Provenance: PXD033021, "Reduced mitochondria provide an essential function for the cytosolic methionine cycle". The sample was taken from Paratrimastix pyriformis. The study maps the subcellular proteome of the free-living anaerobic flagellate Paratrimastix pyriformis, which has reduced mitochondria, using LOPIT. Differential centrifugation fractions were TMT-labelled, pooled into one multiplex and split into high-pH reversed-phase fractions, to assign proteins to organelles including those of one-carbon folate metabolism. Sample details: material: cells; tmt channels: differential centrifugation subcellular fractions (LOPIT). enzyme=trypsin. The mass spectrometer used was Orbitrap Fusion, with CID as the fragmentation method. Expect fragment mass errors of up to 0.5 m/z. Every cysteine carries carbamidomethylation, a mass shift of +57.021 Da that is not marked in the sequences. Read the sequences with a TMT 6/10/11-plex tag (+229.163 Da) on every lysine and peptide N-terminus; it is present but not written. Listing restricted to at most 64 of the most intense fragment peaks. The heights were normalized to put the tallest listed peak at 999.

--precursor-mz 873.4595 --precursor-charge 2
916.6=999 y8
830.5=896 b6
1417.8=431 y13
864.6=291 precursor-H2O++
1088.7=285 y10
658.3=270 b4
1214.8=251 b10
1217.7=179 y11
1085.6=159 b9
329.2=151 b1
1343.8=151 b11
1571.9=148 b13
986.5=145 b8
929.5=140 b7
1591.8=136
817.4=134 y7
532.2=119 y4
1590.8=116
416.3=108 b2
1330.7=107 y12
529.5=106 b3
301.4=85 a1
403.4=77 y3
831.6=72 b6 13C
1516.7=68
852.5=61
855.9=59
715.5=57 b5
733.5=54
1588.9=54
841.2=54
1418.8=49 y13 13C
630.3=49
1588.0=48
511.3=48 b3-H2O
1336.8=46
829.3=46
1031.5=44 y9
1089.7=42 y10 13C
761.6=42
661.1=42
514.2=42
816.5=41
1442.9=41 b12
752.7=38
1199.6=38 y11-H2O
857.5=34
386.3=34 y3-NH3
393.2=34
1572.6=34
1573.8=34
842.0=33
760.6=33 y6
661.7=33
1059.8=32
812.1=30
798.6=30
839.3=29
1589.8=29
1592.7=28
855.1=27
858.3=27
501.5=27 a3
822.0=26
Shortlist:
#1 VSLEGDVGVEEVER [confident]
Mods: only the fixed ones
Formula: C71[13C]4H125N18[15N]O28
Precursor mass error: -0.1 ppm
Explained intensity: 80%
Taxon: Paratrimastix pyriformis
Neutral mass: 1744.904 Da
Order not fixed by the main ion series: none